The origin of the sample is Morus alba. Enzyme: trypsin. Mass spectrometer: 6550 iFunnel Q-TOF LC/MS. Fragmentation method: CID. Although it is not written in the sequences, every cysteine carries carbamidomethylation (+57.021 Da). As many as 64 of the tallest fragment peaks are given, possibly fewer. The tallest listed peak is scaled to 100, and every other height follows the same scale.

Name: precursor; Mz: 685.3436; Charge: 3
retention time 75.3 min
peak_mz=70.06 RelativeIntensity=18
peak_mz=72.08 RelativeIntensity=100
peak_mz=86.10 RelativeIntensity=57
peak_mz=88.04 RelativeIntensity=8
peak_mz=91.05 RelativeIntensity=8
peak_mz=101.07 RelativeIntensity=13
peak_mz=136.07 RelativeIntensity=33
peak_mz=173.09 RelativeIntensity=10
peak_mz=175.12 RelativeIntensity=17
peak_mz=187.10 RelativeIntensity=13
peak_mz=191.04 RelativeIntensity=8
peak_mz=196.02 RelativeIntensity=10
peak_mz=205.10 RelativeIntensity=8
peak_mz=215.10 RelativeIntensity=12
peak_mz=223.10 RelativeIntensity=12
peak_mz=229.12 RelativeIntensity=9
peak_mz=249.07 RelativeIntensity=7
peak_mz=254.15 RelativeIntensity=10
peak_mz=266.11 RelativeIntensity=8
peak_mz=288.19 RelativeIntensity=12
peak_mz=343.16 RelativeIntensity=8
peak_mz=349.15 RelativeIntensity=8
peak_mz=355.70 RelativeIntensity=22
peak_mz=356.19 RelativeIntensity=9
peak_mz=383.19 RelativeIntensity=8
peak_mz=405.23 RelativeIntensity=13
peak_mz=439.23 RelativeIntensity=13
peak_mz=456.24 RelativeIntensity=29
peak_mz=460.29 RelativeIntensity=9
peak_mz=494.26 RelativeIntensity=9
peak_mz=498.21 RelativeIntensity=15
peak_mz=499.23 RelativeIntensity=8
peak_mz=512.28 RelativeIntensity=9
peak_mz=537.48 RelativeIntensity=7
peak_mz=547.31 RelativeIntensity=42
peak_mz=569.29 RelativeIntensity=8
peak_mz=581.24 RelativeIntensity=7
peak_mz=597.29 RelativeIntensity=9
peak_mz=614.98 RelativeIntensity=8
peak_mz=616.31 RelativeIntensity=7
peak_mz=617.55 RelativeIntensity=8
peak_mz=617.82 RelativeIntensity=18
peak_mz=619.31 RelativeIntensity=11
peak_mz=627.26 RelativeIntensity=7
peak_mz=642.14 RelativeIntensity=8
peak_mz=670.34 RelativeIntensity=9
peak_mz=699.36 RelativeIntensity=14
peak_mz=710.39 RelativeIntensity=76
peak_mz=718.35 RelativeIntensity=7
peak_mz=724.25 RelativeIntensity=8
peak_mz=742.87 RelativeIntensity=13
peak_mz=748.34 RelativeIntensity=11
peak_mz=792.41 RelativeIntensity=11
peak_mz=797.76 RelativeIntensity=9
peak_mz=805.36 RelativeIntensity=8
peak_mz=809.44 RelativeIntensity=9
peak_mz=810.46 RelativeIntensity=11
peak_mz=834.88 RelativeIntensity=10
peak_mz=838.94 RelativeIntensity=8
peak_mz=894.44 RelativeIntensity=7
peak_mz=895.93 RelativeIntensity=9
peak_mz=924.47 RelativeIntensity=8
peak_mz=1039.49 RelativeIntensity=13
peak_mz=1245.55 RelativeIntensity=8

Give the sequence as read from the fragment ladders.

Charge 3+ and m/z 685.3436 put the neutral mass of the precursor at 2053.009 Da.

y series, C-terminal end first, starting from the mass of water plus a proton (19.018):
y1 175.12: +156.10 = R
y? 460.29: +285.17 = an unassigned stretch
y? 547.31: +87.02 = S
y? 710.39: +163.08 = Y
y? 809.44: +99.05 = V
y? 924.47: +115.03 = D
y? 1039.49: +115.02 = D
Gap between the last y ion and the whole peptide (MH+): 1014.53 = an unassigned stretch

Beginning at a proton (1.007), read the b ions from the N-terminus:
b2 229.12: +228.11 = a gap that fits D + L/I, or E + V, or M + P (order open)
b3 343.16: +114.04 = N
b4 456.24: +113.08 = L/I
b5 619.31: +163.07 = Y
b6 748.34: +129.03 = E
b7 805.36: +57.02 = G
b? 1245.55: +440.19 = an unassigned stretch

The complement of y 1039.49 lies 210.17 from b 805.36: an unassigned stretch

Reading, N- to C-terminus: [228.11]NLYEG[210.17]DDVYS[285.17]R (unresolved stretches are given as masses). L stands for leucine or isoleucine, which have the same mass.

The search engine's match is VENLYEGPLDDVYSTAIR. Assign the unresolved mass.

Gap 228.11 -> VE (228.111)
Gap 210.17 -> PL (210.137)
Gap 285.17 -> TAI (285.169)
Its calculated mass is 2053.000 Da, and the precursor gives 2053.009.

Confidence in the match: 0.99
Interpreted peaks: 175.12 (y1) | 460.29 (y4) | 547.31 (y5) | 710.39 (y6) | 355.70 (y6^2+) | 809.44 (y7) | 405.23 (y7^2+) | 924.47 (y8) | 1039.49 (y9) | 718.35 (y13^2+) | 229.12 (b2) | 343.16 (b3) | 456.24 (b4) | 619.31 (b5) | 748.34 (b6) | 805.36 (b7) | 1245.55 (b11) | 792.41 (y7-NH3) | 616.31 (y11-H2O^2+) | 215.10 (int. DV) | 383.19 (int. GPLD) | 70.06 (Imm-P) | 72.08 (Imm-V) | 86.10 (Imm-L/I) | 136.07 (Imm-Y)